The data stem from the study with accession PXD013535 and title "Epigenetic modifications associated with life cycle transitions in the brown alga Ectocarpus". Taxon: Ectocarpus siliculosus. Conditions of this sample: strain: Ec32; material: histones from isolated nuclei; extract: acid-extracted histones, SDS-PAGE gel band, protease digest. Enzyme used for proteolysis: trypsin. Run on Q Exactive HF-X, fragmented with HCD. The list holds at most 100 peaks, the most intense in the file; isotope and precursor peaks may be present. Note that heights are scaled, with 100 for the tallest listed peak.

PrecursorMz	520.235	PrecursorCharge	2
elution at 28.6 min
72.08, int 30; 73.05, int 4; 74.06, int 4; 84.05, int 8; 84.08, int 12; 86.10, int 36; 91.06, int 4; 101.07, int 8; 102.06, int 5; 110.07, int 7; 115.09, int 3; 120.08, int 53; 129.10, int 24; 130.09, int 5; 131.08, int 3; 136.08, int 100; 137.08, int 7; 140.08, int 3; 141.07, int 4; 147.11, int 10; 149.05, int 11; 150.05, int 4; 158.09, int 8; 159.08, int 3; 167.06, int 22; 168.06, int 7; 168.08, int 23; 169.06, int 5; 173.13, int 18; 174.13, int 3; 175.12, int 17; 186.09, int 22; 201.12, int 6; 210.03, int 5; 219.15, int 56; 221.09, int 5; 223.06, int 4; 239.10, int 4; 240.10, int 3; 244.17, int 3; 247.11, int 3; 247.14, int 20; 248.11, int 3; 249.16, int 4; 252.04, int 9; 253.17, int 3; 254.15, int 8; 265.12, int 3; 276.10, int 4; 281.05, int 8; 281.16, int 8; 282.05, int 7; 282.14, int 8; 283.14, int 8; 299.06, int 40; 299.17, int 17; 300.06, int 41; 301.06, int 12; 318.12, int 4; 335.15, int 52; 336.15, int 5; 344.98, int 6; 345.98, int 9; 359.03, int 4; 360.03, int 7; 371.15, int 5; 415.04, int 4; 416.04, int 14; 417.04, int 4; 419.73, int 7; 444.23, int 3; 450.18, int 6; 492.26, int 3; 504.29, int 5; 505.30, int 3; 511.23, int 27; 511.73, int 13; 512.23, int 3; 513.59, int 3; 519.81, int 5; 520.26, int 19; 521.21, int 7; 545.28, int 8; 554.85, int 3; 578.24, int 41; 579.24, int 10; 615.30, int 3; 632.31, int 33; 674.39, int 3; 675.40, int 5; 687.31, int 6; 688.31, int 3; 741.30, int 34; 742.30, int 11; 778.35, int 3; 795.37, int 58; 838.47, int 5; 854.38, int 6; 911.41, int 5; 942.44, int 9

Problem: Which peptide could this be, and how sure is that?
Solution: QGIYGADC[Carbamidomethyl]R
Probability: 99%
Lower-ranked matches: none

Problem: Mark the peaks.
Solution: 84.05 is Q-NH3 immonium, 86.10 is L/I immonium, 101.07 is a1, 136.08 is Y immonium, 137.08 is Y immonium 13C, 158.09 is a2, 168.08 is b2-H2O, 169.06 is b2-NH3, 175.12 is y1, 186.09 is b2, 281.16 is b3-H2O, 282.14 is b3-NH3, 299.17 is b3, 318.12 is y2-NH3, 335.15 is y2, 336.15 is y2 13C, 371.15 is y6²⁺, 444.23 is b4-H2O, 450.18 is y3, 511.23 is precursor-H2O²⁺, 511.73 is precursor-H2O²⁺ 13C, 512.23 is precursor-H2O²⁺ 13C2, 578.24 is y5, 579.24 is y5 13C, 687.31 is b7-H2O, 688.31 is b7-H2O 13C, 741.30 is y6, 742.30 is y6 13C, 854.38 is y7, 911.41 is y8

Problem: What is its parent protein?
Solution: Uncharacterized protein (Esi_0117_0039, D7FI39), residues 417 to 425.

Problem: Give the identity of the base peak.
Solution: m/z 136.08: Y immonium, the immonium ion of tyrosine.

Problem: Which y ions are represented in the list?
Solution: y1, y2, y3, y5, y6, y7 and y8.